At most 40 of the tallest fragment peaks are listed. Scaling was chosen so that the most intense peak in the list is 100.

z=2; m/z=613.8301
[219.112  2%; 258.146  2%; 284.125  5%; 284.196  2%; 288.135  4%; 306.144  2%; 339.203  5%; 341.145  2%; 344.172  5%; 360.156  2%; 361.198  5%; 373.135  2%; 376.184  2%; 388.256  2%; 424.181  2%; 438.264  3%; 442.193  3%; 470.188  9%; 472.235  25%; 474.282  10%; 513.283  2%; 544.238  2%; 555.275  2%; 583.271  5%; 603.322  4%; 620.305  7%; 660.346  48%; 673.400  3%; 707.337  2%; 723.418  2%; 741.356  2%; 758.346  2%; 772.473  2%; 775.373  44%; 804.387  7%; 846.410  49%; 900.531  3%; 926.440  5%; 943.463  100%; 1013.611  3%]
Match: GLIPADGEIWR (confidence 0.99)
Calculated monoisotopic mass: 1225.6455 Da; Mass error: +0.1 ppm; Bonds covered: 7 of 10; Precursor neutral mass: 1225.646 Da
Explained peaks:
y2+: 361.198
y3+: 474.282
y4+: 603.322
y5+: 660.346
y6+: 775.373
y7+: 846.410
y8+: 943.463
y8++: 472.235
b3+: 284.196
y2-NH3+: 344.172
y6-NH3+: 758.346
y8-NH3+: 926.440
int. PAD: 284.125
int. PADG: 341.145
int. ADGE: 373.135
int. PADGE: 470.188
int. PADGEI: 583.271
Another precursor seems to contribute: IPLQVWVIQK (2+, m/z 612.38): y3+ 388.256, y5+ 673.400, y6+ 772.473, y7+ 900.531, y8+ 1013.611

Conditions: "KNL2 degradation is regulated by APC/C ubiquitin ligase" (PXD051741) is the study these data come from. This sample is of Arabidopsis thaliana origin. Conditions of this sample: extract: IgG bead affinity purification, in-gel tryptic digest. The protease here was trypsin. Which instrument? maXis.